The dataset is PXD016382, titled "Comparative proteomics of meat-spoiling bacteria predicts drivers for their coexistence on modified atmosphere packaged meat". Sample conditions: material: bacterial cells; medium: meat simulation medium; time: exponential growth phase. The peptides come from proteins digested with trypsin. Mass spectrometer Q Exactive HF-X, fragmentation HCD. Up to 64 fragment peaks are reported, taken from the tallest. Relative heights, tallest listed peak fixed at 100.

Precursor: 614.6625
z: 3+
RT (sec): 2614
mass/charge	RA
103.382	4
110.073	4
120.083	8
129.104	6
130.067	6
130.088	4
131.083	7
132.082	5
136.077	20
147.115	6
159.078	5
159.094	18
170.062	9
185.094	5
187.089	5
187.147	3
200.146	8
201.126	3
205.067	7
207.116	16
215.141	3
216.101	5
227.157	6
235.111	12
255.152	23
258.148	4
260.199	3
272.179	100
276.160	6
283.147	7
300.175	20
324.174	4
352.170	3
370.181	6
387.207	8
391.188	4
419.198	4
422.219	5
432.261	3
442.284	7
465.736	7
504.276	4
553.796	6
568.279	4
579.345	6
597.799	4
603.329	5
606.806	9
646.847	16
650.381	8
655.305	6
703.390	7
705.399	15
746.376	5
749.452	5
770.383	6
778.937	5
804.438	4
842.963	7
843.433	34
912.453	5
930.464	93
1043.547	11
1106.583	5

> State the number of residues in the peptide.
17 amino acid residues.

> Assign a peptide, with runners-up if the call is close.
1. YATTISVNNEVAHGLPR | confident

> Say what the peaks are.
136.08 = imm. Y, 207.12 = a2, 646.85 = y12²⁺, 235.11 = b2, 650.38 = y6, 703.39 = y13²⁺, 442.28 = y4, 579.35 = y5, 553.80 = y10²⁺, 749.45 = y7, 1106.58 = y10, 603.33 = y11²⁺, 110.07 = imm. H, 419.20 = b4-H2O, 804.44 = y15²⁺

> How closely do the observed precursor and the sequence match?
The error is +12.2 ppm, given a calculated m/z of 614.6550.

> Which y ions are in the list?
y4, y5, y6, y7, y10, y11, y12, y13 and y15.

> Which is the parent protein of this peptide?
Methionine aminopeptidase (map, A0AB35FX48, Leuconostoc gelidum), residues 65 to 81 (shared; other genes: 1).

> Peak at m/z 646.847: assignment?
The signal at m/z 646.847 corresponds to y12²⁺, namely the last 12 residues (SVNNEVAHGLPR), charge 2+.